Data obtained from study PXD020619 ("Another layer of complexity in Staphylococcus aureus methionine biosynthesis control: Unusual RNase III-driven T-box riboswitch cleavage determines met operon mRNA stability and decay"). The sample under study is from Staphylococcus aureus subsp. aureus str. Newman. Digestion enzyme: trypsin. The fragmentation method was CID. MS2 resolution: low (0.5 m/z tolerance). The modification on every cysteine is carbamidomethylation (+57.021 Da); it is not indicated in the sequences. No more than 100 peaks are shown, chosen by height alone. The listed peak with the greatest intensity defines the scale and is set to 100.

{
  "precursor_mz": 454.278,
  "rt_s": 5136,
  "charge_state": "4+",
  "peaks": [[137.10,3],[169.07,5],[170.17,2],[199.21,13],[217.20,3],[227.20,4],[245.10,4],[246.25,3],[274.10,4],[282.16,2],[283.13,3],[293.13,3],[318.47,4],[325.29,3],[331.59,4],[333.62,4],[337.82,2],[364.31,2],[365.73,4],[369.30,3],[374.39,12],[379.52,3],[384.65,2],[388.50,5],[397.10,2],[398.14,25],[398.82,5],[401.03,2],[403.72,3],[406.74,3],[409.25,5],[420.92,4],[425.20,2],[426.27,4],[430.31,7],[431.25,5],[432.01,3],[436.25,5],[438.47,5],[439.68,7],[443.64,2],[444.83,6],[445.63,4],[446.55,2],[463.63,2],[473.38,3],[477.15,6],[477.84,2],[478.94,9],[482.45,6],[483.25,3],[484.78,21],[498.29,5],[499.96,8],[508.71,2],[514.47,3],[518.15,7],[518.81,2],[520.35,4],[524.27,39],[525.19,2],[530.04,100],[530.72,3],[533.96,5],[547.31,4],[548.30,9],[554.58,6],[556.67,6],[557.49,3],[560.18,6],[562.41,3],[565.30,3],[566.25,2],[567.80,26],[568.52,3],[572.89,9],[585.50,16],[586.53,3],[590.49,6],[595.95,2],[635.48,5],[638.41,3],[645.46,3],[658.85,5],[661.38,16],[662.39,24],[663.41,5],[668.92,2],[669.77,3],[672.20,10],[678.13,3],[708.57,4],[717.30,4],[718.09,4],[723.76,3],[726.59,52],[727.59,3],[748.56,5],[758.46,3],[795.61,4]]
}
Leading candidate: LIK[Label:13C(6)15N(2)]PELNHLIHELTK[Label:13C(6)15N(2)]
Confidence in the match: 99%
Other candidates: nothing close
Mods: a heavy SILAC label on K3 and a heavy SILAC label on K15; Formula: C71[13C]12H140N18[15N]4O22; Theoretical neutral mass: 1813.0797 Da; Cleavages seen: 5 of 14; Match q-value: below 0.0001; Protein match: Molybdenum cofactor biosynthesis protein B (moaB, P65406); Location: 154-168
Fragment ions:
530.04,y13+++
726.59,y12++
567.80,y14+++
484.78,y12+++
199.21,a2
478.94,y12-H2O+++ or y12-NH3+++
498.29,y4
227.20,b2
369.30,y3